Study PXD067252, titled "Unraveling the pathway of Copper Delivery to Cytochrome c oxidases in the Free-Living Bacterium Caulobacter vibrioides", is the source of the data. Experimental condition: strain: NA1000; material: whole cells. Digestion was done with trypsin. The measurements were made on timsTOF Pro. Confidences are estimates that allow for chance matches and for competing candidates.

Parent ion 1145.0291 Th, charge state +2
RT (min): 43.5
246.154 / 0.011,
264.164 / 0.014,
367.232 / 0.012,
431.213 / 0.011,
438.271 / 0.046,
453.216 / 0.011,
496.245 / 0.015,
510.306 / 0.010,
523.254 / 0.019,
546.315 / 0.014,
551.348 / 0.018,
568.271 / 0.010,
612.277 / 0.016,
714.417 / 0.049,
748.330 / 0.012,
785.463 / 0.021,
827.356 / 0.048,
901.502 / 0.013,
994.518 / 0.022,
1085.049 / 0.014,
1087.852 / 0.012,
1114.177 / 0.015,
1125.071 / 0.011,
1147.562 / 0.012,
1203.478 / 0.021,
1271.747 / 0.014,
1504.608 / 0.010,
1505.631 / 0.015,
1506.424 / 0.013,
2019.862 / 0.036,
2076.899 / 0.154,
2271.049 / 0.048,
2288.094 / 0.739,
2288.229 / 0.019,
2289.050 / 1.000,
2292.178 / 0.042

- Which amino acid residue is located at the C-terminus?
  Residue: arginine (R).

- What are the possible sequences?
  LVGPALYADWGDGFSEDSYAR [99%]

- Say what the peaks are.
  246.154 -> y2 | 367.232 -> b4 | 438.271 -> b5 | 496.245 -> y4 | 551.348 -> b6 | 714.417 -> b7 | 785.463 -> b8 | 827.356 -> y7 | 1203.478 -> y11 | 1504.608 -> y13 | 2019.862 -> y18 | 2076.899 -> y19 | 2289.050 -> prec

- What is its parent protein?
  Glycosyltransferase family 99 protein WbsX (CCNA_00669, A0A0H3C4C1), residues 67 to 87.

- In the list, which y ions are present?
  y2, y4, y7, y11, y13, y18 and y19.

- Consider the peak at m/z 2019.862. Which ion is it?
  m/z 2019.862 corresponds to y18, i.e. the last 18 residues (PALYADWGDGFSEDSYAR), charge 1+.

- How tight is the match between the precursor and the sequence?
  theoretical_mz=1145.0266; error=+2.2 ppm.